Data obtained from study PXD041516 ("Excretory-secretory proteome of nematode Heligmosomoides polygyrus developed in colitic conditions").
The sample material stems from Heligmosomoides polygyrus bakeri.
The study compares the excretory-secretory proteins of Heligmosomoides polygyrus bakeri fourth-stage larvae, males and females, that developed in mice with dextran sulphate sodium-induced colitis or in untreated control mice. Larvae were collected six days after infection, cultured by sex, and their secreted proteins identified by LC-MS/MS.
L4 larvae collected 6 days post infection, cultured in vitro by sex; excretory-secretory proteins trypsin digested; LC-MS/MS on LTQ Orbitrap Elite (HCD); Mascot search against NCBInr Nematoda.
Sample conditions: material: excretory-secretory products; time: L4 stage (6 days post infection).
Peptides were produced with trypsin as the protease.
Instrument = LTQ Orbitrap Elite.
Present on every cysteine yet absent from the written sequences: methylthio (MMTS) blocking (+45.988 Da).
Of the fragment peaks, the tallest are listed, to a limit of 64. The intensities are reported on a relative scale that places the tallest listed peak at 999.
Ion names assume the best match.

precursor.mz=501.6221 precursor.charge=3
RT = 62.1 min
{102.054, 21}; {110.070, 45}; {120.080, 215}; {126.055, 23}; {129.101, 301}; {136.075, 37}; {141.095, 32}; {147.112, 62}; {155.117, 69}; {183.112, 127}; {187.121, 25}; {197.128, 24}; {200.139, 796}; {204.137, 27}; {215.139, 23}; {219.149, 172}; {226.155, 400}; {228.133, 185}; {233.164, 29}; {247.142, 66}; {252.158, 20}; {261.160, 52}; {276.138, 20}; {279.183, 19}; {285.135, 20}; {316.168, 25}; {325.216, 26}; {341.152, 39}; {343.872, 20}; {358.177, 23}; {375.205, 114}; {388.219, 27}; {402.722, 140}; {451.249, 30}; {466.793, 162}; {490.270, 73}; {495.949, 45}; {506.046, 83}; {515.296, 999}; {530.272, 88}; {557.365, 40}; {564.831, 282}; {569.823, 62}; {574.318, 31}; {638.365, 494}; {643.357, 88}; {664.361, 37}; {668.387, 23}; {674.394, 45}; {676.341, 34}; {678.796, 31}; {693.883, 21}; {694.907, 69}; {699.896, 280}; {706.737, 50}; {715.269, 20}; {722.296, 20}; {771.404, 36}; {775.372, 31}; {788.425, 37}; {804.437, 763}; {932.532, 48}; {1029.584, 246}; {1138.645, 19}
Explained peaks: y1 (147.112); y4 (388.219); y7 (804.437); y7(2+) (402.722); y8 (932.532); y9 (1029.584); y9(2+) (515.296); y10(2+) (564.831); y11(2+) (638.365); y12(2+) (694.907); b2 (228.133); b3 (375.205); y1-H2O (129.101); b3-NH3 (358.177); a2 (200.139); parent-NH3(3+) (495.949); int VP (197.128); int PK (226.155); int LF-CO (233.164); int LF (261.160); immonium F (120.080); immonium Y (136.075)
Best match: NLFVPKPYRPGSK
Probability: 0.99
Chemical formula: C71H111N19O17
Precursor error: +2.6 ppm
Bonds covered: 8 of 12
Protein match: Extensin-like (HPBE_LOCUS25472, A0A183GS03)
Position in protein: 33-45
Organism: Heligmosomoides polygyrus
Precursor neutral mass: 1501.844 Da